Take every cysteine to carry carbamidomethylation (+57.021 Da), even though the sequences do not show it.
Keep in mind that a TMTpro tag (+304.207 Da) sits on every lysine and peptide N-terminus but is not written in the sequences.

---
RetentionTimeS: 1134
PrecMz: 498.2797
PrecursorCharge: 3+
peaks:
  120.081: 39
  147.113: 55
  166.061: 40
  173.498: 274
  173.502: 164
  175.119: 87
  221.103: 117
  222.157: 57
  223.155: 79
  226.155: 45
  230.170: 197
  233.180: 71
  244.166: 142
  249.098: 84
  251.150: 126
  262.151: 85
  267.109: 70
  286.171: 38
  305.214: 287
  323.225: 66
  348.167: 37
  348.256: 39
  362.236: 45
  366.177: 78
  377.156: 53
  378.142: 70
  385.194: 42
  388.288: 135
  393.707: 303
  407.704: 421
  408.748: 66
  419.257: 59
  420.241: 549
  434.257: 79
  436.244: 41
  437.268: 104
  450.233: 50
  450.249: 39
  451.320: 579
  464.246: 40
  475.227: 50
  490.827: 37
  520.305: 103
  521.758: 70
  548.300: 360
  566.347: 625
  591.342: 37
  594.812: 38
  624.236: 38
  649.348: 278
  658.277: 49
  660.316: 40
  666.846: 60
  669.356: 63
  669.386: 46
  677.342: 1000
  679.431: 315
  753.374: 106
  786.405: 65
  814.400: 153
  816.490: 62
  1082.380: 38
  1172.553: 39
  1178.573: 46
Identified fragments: y1 at 451.320, y2 at 566.347, y3 at 679.431, y4 at 816.490, y4²⁺ at 408.748, b1 at 420.241, b2 at 548.300, b3 at 677.342, b4 at 814.400, b4²⁺ at 407.704, b5²⁺ at 464.246, b6²⁺ at 521.758, b3-NH3 at 660.316, a2 at 520.305, a3 at 649.348, a4 at 786.405, HL-CO internal at 223.155, EH-H2O internal at 249.098, HL internal at 251.150, EH internal at 267.109, HLD internal at 366.177, tag ion at 305.214
Shortlist:
1. DQEHLDK [0.99]
Modifications: only the fixed ones
Chemical formula: C52[13C]14H107N13[15N]4O21
Calculated mass: 1491.8179 Da
Mass error: -0.4 ppm
Share of listed intensity explained: 63%
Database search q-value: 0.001
Protein: p53 and DNA damage-regulated protein 1 (Pdrg1, Q642A0)
Location: 80-86
Taxon: Rattus norvegicus
Measured neutral mass: 1491.817 Da

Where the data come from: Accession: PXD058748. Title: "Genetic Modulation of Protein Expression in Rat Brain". The origin of the sample is Rattus norvegicus. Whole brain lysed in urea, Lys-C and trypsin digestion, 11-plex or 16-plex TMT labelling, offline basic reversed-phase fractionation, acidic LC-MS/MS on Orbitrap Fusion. For digestion, trypsin was used. Recorded with HCD fragmentation (instrument: Orbitrap Fusion).